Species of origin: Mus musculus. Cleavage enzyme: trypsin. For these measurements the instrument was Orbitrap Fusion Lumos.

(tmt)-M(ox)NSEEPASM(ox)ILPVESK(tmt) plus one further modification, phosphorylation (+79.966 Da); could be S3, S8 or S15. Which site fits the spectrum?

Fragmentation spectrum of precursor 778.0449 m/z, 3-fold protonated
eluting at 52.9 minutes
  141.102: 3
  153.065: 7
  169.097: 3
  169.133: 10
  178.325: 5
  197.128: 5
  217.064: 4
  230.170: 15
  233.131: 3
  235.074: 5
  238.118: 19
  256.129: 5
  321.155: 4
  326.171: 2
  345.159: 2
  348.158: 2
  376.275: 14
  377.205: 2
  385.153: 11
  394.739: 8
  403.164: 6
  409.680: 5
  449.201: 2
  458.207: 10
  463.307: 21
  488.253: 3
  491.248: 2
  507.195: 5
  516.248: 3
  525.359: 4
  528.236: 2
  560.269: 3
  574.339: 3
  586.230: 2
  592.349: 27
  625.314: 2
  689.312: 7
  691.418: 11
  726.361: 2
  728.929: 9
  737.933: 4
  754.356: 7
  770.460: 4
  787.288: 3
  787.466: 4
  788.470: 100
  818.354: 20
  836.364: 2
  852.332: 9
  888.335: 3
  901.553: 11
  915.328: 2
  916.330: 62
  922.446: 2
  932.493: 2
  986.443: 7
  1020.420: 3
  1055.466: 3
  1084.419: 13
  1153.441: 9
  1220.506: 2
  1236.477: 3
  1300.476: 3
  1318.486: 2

There is a fit between b(4) at 787.288, b(5) at 916.330 and b(7) at 1084.419 and S3, and none between b(4) at 787.288, b(5) at 916.330 and b(7) at 1084.419 and S8. Evidence: y(3) at 592.349, y(5) at 788.470 and b(5) at 916.330. Fits S3. Does not fit S15. With the modification at S3, the peptide reads (tmt)-M(ox)NS(ph)EEPASM(ox)ILPVESK(tmt).

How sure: 99%
Marked peaks:
internal-PA-CO 141.10
internal-PA 169.10
internal-PV-CO 169.13
internal-PV 197.13
internal-SM(ox)-H2O 217.06
intact tag 230.17
internal-SM(ox) 235.07
internal-PAS-H2O 238.12
internal-PAS 256.13
internal-PVE 326.17
internal-SM(ox)I 348.16
y(1) 376.28
b(1) 377.21
y(5)^2 394.74
internal-PASM(ox) 403.16
y(2) 463.31
b(2) 491.25
internal-PASM(ox)I 516.25
b(3)-H3PO4 560.27
y(3)-H2O 574.34
y(3) 592.35
b(4)-H3PO4 689.31
y(4) 691.42
y(5)-H2O 770.46
b(4) 787.29
y(5) 788.47
b(5)-H3PO4 818.35
b(5)-CH4SO 852.33
a(5) 888.34
y(6) 901.55
b(5) 916.33
b(7)-H3PO4 986.44
b(7)-CH4SO 1020.42
b(7) 1084.42
b(8)-H2O 1153.44
b(9)-H3PO4 1220.51
b(9)-H2O 1300.48
b(9) 1318.49